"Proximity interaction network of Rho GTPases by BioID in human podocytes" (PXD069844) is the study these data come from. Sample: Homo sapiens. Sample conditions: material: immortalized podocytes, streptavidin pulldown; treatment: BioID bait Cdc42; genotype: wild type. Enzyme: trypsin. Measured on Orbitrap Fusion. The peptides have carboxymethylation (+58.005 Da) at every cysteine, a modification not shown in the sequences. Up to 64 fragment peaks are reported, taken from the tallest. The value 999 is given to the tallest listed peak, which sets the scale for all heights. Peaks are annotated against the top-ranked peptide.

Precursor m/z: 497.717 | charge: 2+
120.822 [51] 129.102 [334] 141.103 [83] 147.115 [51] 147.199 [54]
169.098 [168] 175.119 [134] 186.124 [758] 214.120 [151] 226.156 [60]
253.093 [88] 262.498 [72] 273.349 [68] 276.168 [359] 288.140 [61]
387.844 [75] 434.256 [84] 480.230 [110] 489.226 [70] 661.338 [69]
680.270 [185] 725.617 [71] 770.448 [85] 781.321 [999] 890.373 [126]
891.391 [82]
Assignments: y1 at 175.119; a2 at 186.124; b2 at 214.120; y2 at 276.168; y5 at 680.270; y6 at 781.321
Top hit: NVTCQDTR
Est. probability: 95%
Other contenders: n/a
Chemical formula: C37H63N13O17S
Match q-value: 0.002
Protein's organism: Homo sapiens